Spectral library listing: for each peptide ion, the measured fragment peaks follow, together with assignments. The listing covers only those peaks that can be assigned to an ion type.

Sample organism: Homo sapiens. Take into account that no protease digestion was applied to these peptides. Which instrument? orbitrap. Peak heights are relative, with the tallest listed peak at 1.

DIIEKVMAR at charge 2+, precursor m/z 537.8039
84.082:0.02 = K-NH3 immonium
86.097:0.44 = L/I immonium
88.040:0.01 = a1+
112.088:0.02 = R-NH3 immonium
175.120:0.11 = y1+
201.124:0.63 = a2+
215.139:0.05 = internal IE-CO
229.119:0.40 = b2+
240.135:0.05 = internal EK-H2O
243.134:0.08 = internal IE
246.156:0.04 = y2+
258.145:0.02 = internal EK
342.203:0.07 = b3+
377.196:0.13 = y3+
471.247:0.02 = b4+
476.266:0.28 = y4+
587.338:0.01 = y5-NH3+
604.361:0.53 = y5+
698.414:0.01 = b6+
715.398:0.12 = y6-H2O+
733.405:0.75 = y6+
829.455:0.01 = b7+
846.490:1.00 = y7+
959.571:0.10 = y8+
ID confidence: high

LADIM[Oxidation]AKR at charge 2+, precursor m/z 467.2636
84.081:0.05 = K-NH3 immonium
86.097:1.00 = L/I immonium
88.040:0.02 = D immonium
112.088:0.02 = R-NH3 immonium
157.134:0.47 = a2+
159.077:0.02 = internal AD-CO
175.120:0.20 = y1+
185.129:0.28 = b2+
187.073:0.02 = internal AD
201.124:0.15 = internal DI-CO
229.120:0.03 = internal DI
261.150:0.03 = y4++
300.156:0.26 = b3+
303.216:0.03 = y2+
374.251:0.12 = y3+
447.194:0.02 = internal ADIM[Oxidation]
457.288:0.20 = y4-CH4SO+
521.288:0.23 = y4+
570.374:0.20 = y5-CH4SO+
634.373:0.40 = y5+
685.401:0.61 = y6-CH4SO+
749.398:0.83 = y6+
756.437:0.41 = y7-CH4SO+
802.429:0.02 = y7-H2O+
820.433:0.79 = y7+
ID confidence: high

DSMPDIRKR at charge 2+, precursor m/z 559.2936
86.097:0.01 = L/I immonium
104.053:0.05 = M immonium
175.120:0.08 = y1+
203.067:0.01 = b2+
550.293:0.03 = prec-H2O++
572.400:0.14 = y4+
767.454:0.07 = y6-NH3+
784.481:0.10 = y6+
915.524:0.02 = y7+
943.473:0.04 = b8+
1002.553:0.26 = y8+
1117.589:1.00 = prec+
ID confidence: high